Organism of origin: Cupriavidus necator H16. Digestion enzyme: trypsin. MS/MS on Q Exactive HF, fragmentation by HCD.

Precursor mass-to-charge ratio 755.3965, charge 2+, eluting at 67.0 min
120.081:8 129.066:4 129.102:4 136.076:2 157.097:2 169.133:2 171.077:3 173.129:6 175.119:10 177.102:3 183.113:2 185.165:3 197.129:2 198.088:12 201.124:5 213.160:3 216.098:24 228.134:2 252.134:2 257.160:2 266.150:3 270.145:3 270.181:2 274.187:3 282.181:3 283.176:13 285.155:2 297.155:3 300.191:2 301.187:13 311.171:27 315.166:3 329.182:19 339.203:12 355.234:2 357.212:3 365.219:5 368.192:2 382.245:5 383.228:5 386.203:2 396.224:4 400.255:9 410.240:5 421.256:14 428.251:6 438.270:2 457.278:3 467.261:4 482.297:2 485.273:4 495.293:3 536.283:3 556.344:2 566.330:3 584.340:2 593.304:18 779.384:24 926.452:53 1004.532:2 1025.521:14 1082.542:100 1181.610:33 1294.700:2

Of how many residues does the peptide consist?
Length: 14 residues.

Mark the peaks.
175.12 y1 +R, 274.19 y2 +V, 421.26 y3 +F, 536.28 y4 +D, 593.30 y5 +G, 779.38 y6 +W, 926.45 y7 +F, 1025.52 y8 +V, 1082.54 y9 +G, 1181.61 y10 +V, 1294.70 y11 +L, 129.07 b2 +GA, 216.10 b3 +S, 329.18 b4 +L, 428.25 b5 +V, 485.27 b6 +G, 584.34 b7 +V, 257.16 y2-NH3, 198.09 b3-H2O, 311.17 b4-H2O, 410.24 b5-H2O, 467.26 b6-H2O, 566.33 b7-H2O, 301.19 a4, 400.26 a5, 457.28 a6, 556.34 a7, 129.10 int(VG-CO), 157.10 int(VG), 173.13 int(SL-CO), 183.11 int(SL-H2O), 185.17 int(LV-CO), 201.12 int(SL), 213.16 int(LV), 270.18 int(LVG), 282.18 int(SLV-H2O), 300.19 int(SLV), 357.21 int(SLVG), 120.08 immonium F

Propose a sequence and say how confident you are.
GASLVGVFWGDFVR
Reliability: confident